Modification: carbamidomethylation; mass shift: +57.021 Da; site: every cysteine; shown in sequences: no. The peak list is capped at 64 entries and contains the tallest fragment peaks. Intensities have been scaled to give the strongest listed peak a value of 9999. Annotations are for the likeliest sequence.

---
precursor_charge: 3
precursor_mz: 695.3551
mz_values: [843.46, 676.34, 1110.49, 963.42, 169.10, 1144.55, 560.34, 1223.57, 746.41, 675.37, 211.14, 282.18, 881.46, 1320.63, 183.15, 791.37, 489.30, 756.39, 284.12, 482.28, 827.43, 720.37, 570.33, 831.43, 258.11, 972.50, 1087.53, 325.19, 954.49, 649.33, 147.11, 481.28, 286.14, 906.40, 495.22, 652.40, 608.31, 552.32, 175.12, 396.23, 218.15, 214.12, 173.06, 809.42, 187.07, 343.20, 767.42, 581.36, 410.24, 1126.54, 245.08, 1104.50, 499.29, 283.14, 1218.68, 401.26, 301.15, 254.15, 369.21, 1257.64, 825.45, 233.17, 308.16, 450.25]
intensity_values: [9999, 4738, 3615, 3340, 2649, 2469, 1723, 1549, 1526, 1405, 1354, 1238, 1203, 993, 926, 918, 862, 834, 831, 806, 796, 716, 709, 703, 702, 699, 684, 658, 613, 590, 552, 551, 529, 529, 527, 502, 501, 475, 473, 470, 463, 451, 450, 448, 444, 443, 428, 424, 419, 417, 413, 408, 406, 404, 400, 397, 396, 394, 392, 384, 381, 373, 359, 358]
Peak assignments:
y1: 147.11
y2: 218.15
y5: 489.30
y6: 560.34
y7: 675.37
y8: 746.41
y9: 843.46
y10: 972.50
y11: 1087.53
y12: 1144.55
y13: 1257.64
b3: 214.12
b4: 301.15
b7: 570.33
b9: 756.39
b10: 827.43
y9-H2O: 825.45
y10-H2O: 954.49
y12-H2O: 1126.54
b4-H2O: 283.14
b5-H2O: 396.23
b7-H2O: 552.32
b10-H2O: 809.42
internal-PA: 169.10
internal-GD: 173.06
internal-AD: 187.07
internal-DE: 245.08
internal-ADA: 258.11
internal-PAD: 284.12
internal-VAD: 286.14
internal-AASL: 343.20
Suggested sequence: AAASLGVADALGDEPADAGTLAK (confidence 99%)
Theoretical neutral mass: 2083.0433 Da
Precursor error: +0.1 ppm
Share of listed intensity explained: 52%

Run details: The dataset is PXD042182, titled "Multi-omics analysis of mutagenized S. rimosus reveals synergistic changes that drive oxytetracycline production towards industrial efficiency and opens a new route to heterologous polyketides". Taxonomy: Streptomyces rimosus subsp. rimosus. Sample details: material: cells. Peptides were generated by digestion with trypsin. The data come from Q Exactive HF. Peaks come from MaxQuant's processed lists, in which most multiply charged fragments are given as 1+.